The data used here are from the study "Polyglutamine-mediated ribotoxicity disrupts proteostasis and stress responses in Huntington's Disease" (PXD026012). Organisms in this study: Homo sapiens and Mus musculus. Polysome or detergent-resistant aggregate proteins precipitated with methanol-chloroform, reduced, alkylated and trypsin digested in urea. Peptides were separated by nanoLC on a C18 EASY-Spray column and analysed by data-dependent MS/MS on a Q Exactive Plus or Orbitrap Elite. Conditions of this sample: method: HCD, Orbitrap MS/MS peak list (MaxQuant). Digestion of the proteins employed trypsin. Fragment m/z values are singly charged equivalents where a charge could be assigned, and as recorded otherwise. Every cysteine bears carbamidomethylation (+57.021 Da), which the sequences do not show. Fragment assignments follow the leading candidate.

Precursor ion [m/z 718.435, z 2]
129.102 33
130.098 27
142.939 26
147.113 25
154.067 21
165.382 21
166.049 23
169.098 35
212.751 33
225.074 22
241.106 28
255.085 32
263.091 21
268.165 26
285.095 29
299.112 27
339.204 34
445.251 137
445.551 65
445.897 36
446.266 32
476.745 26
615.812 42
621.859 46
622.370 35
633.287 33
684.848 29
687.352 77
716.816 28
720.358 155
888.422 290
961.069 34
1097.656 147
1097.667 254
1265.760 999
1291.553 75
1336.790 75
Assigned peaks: 147.11 y1 | 1097.67 y10 | 1265.76 y12 | 1336.79 y13 | 268.17 b3 | 339.20 b4 | 129.10 y1-H2O | 169.10 internal AP
Candidate peptides:
#1 VAPAPAVVKKQEAK: high, 90%
Mods: none
Calculated monoisotopic mass: 1434.8558 Da
Intensity explained: 48%
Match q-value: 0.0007
Precursor neutral mass: 1434.855 Da
Stretches of unproven order: P5-A13